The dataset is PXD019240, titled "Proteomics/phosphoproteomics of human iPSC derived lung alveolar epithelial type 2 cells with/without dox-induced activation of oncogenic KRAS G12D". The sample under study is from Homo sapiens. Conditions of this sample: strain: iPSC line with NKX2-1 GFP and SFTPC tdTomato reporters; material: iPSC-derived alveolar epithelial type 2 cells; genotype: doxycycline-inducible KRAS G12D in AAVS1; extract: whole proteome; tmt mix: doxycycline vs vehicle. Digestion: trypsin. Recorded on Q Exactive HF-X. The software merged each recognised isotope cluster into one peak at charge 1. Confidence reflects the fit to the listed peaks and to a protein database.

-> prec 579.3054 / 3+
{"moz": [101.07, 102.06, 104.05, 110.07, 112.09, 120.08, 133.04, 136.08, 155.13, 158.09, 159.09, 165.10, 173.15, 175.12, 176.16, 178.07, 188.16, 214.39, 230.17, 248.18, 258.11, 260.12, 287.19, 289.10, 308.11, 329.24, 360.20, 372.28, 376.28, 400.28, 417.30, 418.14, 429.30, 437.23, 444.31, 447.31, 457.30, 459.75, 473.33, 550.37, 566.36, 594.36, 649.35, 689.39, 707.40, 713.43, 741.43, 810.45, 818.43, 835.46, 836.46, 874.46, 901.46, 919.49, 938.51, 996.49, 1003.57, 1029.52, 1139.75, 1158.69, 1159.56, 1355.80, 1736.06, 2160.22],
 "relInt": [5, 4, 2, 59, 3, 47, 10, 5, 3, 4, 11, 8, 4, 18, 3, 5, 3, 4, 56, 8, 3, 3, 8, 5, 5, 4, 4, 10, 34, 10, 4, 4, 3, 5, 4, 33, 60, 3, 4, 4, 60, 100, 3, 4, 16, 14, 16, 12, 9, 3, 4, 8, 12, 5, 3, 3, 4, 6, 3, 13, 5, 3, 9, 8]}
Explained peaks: y1 +K(+229.16) 376.28 | y2 +A 447.31 | y4 +EM 707.40 | y5 +Q 835.46 | b1 +(+229.16)-G 287.19 | b2 +I 400.28 | b3 +G 457.30 | b4 +H 594.36 | b5 +F 741.43 | b6 +C(+57.02) 901.46 | b7 +Q 1029.52 | y4-H2O 689.39 | y5-NH3 818.43 | a2 372.28 | a3 429.30 | a4 566.36 | a5 713.43 | QE internal 258.11 | C(+57.02)Q internal 289.10 | FC(+57.02) internal 308.11 | C(+57.02)QE internal 418.14 | immonium Q 101.07 | immonium E 102.06 | immonium M 104.05 | immonium H 110.07 | immonium F 120.08 | immonium C(cam) 133.04 | tag ion 230.17
Best hit: (+229.16)-GIGHFC(+57.02)QEMAK(+229.16) (prob. 99%)
Error: -0.4 ppm
Intensity explained: 75%
From protein: Serine dehydratase-like (SDSL, Q96GA7)
Residues whose order the peaks leave open: E8-M9